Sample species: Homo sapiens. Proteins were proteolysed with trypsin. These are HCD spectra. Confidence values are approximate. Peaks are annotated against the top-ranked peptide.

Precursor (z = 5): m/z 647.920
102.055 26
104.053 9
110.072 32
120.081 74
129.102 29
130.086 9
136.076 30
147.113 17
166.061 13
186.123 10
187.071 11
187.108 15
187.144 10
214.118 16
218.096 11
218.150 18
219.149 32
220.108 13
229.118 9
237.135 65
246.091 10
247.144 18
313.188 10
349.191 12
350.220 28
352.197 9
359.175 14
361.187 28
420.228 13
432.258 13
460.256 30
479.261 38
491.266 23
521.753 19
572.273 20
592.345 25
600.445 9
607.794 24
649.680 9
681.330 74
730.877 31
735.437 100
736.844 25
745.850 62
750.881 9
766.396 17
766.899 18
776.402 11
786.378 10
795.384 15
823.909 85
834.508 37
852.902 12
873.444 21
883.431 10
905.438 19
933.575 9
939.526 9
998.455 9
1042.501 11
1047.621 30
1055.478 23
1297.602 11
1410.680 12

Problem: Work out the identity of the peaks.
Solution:
imm(E) 102.055
imm(M) 104.053
imm(H) 110.072
imm(F) 120.081
y(1)-H2O+ 129.102
y(1)-NH3+ 130.086
y(1)+ 147.113
internal GE 187.071
y(2)+ 218.150
internal VE 229.118
b(2)+ 237.135
internal AVAA 313.188
y(3)+ 349.191
b(3)+ 350.220
y(4)+ 420.228
b(4)+ 479.261
y(5)+ 491.266
y(10)++ 521.753
y(11)++ 572.273
b(5)+ 592.345
y(12)++ 607.794
y(13)++ 681.330
b(14)++ 730.877
y(14)-H2O++ 736.844
y(14)++ 745.850
b(15)++ 766.396
b(15)++ isotope 766.899
y(8)+ 776.402
y(15)-H2O++ 786.378
y(15)++ 795.384
b(16)++ 823.909
y(16)++ 852.902
b(17)++ 873.444
y(9)+ 905.438
y(10)+ 1042.501

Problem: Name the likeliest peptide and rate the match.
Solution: {"VHIEIGPDGRVTGEADVEFATHEDAVAAMAK": 0.99}